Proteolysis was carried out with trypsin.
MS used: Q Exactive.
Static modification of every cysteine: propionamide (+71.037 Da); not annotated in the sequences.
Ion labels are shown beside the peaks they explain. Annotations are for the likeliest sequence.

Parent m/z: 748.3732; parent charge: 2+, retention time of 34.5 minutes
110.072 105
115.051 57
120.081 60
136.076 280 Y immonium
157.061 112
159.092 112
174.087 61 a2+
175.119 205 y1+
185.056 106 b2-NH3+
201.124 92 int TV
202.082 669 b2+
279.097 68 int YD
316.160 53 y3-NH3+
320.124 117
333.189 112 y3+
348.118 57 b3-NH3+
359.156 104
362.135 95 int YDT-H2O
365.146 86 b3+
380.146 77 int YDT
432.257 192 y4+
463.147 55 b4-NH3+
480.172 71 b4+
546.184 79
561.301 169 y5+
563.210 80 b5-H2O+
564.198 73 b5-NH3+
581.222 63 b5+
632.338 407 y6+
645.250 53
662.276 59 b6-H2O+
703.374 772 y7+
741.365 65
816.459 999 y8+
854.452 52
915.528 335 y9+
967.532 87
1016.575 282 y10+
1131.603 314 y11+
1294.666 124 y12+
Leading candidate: SNYDTVLAAEVSAR
Confidence: near certain
Next best: none
Modified residues: none; Chemical formula: C63H102N18O24; Monoisotopic mass: 1494.7314 Da; Error: +0.3 ppm; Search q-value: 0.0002; Observed mass: 1494.732 Da; Order not shown by the fragments: S1-N2, S12-A13